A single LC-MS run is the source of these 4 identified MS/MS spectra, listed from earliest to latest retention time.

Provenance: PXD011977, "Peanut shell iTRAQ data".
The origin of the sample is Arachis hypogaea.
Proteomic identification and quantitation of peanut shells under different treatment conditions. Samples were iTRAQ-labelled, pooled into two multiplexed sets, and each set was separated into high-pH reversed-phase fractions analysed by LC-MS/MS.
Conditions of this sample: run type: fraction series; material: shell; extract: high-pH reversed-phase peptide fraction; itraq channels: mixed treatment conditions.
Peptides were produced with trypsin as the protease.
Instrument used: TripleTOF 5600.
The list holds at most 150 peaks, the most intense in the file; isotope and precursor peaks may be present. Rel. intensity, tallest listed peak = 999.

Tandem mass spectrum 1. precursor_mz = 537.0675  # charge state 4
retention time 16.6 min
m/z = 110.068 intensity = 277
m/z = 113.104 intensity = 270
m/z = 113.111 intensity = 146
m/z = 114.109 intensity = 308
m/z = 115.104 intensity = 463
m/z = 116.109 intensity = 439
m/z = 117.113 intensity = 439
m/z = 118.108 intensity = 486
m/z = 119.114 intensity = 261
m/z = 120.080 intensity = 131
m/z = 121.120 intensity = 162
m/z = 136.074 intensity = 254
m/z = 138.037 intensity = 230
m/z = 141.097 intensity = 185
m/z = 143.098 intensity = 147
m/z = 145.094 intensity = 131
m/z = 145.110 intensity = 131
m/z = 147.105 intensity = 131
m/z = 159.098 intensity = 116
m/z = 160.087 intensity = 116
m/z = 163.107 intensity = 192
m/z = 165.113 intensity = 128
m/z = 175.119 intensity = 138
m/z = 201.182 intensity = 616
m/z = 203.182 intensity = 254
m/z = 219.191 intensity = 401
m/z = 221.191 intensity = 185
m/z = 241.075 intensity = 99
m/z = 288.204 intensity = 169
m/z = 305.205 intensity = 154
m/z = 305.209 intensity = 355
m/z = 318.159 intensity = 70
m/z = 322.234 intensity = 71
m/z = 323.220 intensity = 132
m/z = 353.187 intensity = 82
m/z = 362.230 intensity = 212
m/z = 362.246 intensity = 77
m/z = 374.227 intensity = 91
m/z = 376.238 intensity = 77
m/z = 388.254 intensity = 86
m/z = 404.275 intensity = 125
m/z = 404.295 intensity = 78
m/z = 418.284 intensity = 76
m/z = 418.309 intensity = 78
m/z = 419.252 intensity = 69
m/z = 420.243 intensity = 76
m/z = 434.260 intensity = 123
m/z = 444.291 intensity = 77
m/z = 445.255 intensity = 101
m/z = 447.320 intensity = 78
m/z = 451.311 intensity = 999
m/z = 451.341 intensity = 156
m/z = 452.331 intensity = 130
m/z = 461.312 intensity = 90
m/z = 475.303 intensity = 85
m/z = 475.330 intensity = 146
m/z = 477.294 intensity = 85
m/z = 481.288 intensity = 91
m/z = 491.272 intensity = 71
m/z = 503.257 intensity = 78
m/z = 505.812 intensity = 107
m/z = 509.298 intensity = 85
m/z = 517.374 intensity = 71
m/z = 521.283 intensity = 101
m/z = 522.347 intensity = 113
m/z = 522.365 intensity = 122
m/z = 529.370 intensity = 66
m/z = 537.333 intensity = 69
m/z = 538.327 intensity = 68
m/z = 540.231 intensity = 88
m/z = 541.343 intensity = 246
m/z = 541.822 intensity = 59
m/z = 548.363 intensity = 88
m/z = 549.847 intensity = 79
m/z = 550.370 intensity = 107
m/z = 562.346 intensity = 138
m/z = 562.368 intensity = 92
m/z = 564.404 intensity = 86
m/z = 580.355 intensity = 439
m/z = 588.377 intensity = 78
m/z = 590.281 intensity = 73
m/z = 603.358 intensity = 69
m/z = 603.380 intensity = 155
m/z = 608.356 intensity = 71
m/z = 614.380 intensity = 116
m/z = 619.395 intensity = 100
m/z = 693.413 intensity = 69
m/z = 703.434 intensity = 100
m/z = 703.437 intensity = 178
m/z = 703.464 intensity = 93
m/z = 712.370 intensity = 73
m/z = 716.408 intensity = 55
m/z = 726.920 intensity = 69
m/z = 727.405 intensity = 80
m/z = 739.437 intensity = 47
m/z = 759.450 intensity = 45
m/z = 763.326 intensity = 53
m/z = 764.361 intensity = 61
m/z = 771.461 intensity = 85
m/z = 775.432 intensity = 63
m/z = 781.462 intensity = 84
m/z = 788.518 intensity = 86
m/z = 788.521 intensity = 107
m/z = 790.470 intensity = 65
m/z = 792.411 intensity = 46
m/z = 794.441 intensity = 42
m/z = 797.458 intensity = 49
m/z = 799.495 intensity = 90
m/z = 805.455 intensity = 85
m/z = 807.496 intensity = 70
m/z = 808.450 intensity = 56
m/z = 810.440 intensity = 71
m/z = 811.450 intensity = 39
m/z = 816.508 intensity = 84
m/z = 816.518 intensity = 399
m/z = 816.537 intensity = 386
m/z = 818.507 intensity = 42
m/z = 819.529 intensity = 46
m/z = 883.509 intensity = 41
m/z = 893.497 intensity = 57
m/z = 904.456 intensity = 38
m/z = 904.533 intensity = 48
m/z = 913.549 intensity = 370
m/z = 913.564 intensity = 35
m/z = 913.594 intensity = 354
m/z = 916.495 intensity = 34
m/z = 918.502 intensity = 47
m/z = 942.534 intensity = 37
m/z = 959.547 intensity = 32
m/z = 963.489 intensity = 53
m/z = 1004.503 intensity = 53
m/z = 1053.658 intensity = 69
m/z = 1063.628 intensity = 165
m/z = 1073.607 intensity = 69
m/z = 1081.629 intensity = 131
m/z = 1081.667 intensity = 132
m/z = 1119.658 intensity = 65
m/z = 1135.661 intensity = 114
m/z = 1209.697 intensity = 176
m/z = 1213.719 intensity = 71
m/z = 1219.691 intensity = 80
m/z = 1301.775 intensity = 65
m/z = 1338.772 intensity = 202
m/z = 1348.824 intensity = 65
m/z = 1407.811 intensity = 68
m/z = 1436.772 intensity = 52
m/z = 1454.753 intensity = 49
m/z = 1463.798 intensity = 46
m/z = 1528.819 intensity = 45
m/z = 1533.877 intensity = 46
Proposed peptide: (itraq8)-RLELPPAQENIEK(itraq8) (prob. 0.99)
Bonds covered: 10 of 12
Ions assigned:
y1 451.311
y2 580.355
y4 807.496
b1 461.312
b3 703.437
b4 816.518
b5 913.594
b6^2 505.812
b7 1081.667
b7^2 541.343
b9 1338.772
b10^2 726.920
y2-H2O 562.346
y4-NH3 790.470
y5-H2O 918.502
b4-NH3 799.495
reporter ion 113.104
reporter ion 113.111
reporter ion 114.109
reporter ion 115.104
reporter ion 116.109
reporter ion 117.113
reporter ion 118.108
reporter ion 119.114
reporter ion 121.120

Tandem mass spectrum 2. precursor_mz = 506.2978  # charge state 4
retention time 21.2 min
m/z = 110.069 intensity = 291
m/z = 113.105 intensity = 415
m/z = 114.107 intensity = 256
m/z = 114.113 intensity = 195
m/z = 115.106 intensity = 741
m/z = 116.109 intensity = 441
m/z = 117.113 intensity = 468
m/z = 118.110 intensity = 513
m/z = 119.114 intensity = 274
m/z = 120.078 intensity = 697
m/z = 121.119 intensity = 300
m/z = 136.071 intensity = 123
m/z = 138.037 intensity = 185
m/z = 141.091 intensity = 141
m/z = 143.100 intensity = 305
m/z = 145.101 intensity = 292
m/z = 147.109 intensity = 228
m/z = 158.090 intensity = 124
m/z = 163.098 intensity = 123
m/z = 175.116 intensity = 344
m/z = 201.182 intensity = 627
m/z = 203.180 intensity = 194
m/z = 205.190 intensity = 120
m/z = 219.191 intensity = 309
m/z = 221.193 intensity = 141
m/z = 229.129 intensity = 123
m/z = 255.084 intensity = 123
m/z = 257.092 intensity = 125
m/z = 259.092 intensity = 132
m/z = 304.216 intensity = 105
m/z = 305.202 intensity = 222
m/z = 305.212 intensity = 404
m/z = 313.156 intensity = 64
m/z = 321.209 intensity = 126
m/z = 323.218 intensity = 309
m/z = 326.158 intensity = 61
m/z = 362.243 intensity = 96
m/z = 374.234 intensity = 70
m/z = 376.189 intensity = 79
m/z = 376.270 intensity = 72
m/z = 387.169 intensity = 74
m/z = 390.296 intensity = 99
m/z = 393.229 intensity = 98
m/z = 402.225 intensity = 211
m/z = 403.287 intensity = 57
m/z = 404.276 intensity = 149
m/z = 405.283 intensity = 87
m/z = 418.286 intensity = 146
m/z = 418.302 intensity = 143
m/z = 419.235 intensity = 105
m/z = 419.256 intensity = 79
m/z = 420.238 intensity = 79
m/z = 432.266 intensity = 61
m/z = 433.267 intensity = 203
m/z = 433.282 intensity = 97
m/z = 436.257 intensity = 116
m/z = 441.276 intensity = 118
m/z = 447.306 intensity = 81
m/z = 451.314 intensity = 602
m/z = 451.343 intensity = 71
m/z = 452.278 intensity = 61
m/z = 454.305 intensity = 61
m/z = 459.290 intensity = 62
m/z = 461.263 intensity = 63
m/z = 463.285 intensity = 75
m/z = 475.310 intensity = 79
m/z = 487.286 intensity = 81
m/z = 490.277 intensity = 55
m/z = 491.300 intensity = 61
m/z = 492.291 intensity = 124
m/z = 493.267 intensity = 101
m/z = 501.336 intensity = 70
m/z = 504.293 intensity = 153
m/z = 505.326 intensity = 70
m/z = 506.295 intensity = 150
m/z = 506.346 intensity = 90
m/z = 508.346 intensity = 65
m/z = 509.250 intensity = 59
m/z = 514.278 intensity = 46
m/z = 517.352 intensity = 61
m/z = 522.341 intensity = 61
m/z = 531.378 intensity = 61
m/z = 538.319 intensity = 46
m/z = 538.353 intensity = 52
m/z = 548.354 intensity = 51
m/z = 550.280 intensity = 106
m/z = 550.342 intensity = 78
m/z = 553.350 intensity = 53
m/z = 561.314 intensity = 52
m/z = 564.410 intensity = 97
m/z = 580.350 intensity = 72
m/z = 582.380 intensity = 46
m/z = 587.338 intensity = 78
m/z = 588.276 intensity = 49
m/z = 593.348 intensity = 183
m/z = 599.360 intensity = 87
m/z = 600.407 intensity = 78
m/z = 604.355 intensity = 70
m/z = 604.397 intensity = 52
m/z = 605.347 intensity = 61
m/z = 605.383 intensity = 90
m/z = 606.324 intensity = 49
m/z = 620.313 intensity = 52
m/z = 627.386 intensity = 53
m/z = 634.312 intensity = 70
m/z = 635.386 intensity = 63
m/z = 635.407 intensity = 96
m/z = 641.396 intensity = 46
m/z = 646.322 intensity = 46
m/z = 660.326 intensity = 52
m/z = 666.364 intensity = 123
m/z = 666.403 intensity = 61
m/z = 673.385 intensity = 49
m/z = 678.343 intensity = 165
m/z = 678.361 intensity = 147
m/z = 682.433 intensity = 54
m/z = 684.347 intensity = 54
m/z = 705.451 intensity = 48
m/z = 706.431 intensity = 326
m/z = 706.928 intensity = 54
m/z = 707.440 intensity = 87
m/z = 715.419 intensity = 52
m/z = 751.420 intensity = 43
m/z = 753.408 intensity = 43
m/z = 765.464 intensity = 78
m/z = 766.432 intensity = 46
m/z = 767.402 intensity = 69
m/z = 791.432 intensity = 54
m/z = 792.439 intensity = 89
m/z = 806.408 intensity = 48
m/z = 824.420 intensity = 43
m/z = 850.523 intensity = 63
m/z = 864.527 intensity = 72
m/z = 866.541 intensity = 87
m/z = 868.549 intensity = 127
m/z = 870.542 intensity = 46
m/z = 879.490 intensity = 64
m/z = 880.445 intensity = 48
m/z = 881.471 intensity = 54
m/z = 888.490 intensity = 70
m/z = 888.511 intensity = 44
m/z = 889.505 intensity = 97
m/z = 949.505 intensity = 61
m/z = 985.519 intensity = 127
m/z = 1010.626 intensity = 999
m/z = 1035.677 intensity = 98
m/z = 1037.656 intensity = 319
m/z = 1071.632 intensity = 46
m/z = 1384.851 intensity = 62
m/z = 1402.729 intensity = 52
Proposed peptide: (itraq8)-QATK(itraq8)PPIQMPFR (prob. 0.90)
Bonds covered: 9 of 11
Ions assigned:
y1 175.116
y3 419.235
y4 550.280
y5 678.343
y6 791.432
y7 888.490
y8 985.519
y8^2 493.267
b1 433.267
b3 605.347
b4 1037.656
y1-NH3 158.090
y10-NH3^2 751.420
b2-NH3 487.286
b3-H2O 587.338
precursor^4 506.295
tag ion 305.212
reporter ion 113.105
reporter ion 114.107
reporter ion 114.113
reporter ion 115.106
reporter ion 116.109
reporter ion 117.113
reporter ion 118.110
reporter ion 119.114
reporter ion 121.119

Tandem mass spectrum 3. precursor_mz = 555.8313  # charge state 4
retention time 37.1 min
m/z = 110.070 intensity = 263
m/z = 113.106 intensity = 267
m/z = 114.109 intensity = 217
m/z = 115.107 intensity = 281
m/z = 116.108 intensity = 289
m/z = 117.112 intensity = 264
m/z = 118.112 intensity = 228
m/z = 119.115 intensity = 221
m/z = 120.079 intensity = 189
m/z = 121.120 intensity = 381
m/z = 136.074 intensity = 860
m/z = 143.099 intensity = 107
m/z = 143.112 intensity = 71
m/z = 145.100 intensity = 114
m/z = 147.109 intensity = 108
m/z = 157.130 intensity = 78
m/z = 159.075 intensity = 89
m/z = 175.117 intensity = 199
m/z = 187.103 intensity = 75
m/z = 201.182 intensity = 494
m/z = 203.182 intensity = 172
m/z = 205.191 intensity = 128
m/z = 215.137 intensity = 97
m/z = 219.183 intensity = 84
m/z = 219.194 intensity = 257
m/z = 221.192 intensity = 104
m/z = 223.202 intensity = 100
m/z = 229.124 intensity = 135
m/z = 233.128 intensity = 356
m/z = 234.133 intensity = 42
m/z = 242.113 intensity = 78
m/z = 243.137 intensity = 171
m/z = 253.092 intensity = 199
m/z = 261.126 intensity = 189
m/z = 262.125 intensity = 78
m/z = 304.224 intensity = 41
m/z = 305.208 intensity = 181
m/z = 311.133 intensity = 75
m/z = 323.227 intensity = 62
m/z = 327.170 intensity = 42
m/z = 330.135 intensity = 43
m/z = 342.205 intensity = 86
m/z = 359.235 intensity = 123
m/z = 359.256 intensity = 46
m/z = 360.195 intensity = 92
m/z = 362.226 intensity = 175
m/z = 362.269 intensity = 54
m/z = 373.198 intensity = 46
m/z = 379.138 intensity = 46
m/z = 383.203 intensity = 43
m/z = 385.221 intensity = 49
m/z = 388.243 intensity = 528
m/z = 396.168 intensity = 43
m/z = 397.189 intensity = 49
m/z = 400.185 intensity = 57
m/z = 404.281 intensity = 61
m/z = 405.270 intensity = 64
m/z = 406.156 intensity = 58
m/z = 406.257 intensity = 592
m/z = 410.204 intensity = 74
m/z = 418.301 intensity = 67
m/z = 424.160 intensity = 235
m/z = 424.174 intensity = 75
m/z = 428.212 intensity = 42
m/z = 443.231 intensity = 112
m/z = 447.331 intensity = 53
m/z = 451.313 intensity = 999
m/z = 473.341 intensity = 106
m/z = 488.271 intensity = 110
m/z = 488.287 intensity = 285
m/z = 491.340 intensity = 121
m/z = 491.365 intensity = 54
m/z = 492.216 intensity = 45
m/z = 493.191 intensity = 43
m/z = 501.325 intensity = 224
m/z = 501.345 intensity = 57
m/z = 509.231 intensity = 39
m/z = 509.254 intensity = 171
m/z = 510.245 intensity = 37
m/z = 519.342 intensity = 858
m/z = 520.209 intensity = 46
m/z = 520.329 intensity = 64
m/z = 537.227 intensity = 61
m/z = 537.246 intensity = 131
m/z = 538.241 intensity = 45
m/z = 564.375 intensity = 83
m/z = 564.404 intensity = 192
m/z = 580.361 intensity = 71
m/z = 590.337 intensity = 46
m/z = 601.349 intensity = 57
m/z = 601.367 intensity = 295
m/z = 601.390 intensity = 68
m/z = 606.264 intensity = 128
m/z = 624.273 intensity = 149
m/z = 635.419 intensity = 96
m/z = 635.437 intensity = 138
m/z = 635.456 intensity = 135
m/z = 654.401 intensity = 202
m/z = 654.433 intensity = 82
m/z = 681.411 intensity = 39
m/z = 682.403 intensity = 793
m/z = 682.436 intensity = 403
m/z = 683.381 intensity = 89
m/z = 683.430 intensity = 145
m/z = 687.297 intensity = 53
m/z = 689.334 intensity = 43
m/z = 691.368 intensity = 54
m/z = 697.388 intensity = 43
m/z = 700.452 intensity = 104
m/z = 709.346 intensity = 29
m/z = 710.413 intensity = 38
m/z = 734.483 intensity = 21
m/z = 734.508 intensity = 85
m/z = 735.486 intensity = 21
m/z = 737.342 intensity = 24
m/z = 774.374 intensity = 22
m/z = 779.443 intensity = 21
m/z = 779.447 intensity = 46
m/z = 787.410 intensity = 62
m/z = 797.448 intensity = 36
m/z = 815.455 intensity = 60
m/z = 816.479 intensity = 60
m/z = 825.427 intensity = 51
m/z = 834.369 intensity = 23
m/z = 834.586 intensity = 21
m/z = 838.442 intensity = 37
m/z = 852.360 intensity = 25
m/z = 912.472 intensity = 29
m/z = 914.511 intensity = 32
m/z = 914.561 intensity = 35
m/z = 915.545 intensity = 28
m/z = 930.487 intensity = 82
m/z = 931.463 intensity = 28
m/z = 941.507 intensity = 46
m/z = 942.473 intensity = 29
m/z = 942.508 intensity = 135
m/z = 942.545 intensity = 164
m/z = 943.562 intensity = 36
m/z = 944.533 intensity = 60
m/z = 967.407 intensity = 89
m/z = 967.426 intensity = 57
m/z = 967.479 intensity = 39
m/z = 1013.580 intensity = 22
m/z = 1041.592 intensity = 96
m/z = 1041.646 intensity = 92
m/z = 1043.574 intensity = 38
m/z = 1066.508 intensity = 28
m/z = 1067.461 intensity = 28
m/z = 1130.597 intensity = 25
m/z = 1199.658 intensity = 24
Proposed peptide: (itraq8)-TLYPYVTGTSVVALK(itraq8) (prob. 0.99)
Bonds covered: 11 of 14
Ions assigned:
y1 451.313
y2 564.404
y3 635.437
y4 734.508
b1 406.257
b2 519.342
b3 682.403
b4 779.447
b5 942.508
b6 1041.592
b8 1199.658
y4-NH3^2 359.235
b2-H2O 501.325
a2 491.340
a3 654.401
immonium Y 136.074
reporter ion 113.106
reporter ion 114.109
reporter ion 115.107
reporter ion 116.108
reporter ion 117.112
reporter ion 118.112
reporter ion 119.115
reporter ion 121.120

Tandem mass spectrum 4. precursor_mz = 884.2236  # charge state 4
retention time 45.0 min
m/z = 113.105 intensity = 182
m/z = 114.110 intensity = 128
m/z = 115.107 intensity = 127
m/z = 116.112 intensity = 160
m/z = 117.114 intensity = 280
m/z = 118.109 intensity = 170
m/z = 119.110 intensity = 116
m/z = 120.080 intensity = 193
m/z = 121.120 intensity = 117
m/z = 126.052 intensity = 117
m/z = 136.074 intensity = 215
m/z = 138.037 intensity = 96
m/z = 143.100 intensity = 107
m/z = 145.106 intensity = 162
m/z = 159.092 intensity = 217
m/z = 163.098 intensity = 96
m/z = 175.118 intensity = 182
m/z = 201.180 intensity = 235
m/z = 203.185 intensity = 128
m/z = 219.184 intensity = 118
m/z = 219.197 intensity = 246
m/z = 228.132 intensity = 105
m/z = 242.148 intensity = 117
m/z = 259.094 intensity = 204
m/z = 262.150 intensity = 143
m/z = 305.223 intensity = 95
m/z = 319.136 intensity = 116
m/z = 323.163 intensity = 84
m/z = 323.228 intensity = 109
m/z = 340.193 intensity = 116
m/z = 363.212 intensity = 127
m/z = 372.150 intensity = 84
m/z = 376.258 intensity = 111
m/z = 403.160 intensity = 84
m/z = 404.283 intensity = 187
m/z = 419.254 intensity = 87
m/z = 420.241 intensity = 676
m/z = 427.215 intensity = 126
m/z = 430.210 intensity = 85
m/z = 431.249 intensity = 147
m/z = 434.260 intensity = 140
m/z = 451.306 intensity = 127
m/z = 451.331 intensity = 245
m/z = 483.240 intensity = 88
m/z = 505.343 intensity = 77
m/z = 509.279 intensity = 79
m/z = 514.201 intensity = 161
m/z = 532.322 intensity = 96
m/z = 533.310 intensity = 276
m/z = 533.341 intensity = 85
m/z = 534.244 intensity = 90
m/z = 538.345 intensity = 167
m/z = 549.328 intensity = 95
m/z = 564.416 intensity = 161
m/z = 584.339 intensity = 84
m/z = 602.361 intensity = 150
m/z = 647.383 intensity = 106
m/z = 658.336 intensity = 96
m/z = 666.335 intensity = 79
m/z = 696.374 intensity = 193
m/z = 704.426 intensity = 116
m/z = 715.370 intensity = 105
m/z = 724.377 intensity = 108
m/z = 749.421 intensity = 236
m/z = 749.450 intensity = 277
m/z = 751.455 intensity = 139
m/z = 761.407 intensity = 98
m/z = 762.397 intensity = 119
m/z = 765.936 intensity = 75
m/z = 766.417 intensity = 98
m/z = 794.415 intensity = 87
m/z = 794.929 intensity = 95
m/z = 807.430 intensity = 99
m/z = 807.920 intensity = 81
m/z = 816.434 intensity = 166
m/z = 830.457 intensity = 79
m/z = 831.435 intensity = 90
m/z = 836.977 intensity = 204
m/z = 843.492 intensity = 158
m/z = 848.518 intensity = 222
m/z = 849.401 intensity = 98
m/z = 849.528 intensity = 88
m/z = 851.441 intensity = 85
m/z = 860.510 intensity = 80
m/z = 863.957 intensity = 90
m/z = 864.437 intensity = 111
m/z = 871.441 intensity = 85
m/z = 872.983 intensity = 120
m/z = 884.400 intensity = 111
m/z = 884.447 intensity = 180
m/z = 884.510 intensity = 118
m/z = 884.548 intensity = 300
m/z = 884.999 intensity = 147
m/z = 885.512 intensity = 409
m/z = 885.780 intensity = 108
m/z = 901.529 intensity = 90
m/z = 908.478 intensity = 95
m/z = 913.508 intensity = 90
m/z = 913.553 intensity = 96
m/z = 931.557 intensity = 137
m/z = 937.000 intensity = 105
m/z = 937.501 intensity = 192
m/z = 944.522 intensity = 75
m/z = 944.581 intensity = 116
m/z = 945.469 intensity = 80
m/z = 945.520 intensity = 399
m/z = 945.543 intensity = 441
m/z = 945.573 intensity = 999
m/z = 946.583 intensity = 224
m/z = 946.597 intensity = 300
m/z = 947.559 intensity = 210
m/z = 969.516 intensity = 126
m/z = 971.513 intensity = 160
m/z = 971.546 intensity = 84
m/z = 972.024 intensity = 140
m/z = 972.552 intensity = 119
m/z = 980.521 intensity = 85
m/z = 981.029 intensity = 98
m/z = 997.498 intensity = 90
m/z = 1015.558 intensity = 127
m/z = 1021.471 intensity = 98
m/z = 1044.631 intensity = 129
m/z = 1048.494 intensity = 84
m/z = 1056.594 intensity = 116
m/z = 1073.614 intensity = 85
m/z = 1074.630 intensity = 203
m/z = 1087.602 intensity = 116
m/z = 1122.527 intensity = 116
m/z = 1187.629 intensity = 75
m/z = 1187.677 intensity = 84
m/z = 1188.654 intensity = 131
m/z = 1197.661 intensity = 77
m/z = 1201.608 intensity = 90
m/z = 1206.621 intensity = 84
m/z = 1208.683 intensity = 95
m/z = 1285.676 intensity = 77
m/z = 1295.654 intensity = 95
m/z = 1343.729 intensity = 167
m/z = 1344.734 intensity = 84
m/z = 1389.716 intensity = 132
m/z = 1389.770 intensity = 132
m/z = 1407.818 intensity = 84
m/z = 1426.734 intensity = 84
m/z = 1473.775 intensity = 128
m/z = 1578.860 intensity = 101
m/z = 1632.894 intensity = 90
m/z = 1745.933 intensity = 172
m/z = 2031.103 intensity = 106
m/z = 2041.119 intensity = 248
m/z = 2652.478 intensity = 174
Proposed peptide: (itraq8)-DIPLSTIYHEGTLQSVSSNNQPVFNTVLR (prob. 0.90)
Bonds covered: 14 of 28
Ions assigned:
y1 175.118
y5 602.361
y6 749.421
y8 945.543
y9 1073.614
y10 1187.677
y15^2 831.435
b1 420.241
b6 931.557
b7 1044.631
b10 1473.775
b12^2 816.434
b13^2 872.983
b14^2 937.000
b15^2 980.521
y9-NH3 1056.594
b12-H2O^2 807.430
b13-H2O^2 863.957
b15-H2O^2 971.513
b16-H2O 2041.119
int. SSNN 403.160
immonium Y 136.074
reporter ion 113.105
reporter ion 114.110
reporter ion 115.107
reporter ion 116.112
reporter ion 117.114
reporter ion 118.109
reporter ion 119.110
reporter ion 121.120
b14^2 isotope 937.501
b15^2 isotope 981.029